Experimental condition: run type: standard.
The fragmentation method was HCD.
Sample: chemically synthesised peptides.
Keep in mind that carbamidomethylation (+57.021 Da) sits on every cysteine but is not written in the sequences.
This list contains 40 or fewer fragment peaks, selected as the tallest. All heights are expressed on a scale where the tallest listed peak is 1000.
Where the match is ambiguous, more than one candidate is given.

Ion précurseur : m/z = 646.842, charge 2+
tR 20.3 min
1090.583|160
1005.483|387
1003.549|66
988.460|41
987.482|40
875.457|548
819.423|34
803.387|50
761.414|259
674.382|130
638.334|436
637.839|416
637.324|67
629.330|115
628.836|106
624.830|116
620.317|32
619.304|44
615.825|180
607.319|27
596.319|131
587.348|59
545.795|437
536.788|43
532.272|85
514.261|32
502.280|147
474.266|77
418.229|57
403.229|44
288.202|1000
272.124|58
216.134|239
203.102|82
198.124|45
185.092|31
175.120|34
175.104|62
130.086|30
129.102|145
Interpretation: TTSKNSSIADLR
ID confidence: very high, 99%
Modifications: none | Elemental formula: C52H93N17O21 | Calculated mass: 1291.6732 Da | Intensity explained: 85% | Neutral mass: 1291.669 Da
Peak identities:
* 175.12 = y(1)
* 288.20 = y(2)
* 403.23 = y(3)
* 474.27 = y(4)
* 587.35 = y(5)
* 674.38 = y(6)
* 761.41 = y(7)
* 875.46 = y(8)
* 1003.55 = y(9)
* 502.28 = y(9)^2+
* 1090.58 = y(10)
* 545.80 = y(10)^2+
* 596.32 = y(11)^2+
* 203.10 = b(2)
* 418.23 = b(4)
* 532.27 = b(5)
* 619.30 = b(6)
* 819.42 = b(8)
* 1005.48 = b(10)
* 536.79 = y(10)-H2O^2+
* 185.09 = b(2)-H2O
* 272.12 = b(3)-H2O
* 514.26 = b(5)-H2O
* 987.48 = b(10)-H2O
* 988.46 = b(10)-NH3
* 637.84 = parent-H2O^2+
* 638.33 = parent-NH3^2+
* 198.12 = int(SK-H2O)
* 216.13 = int(SK)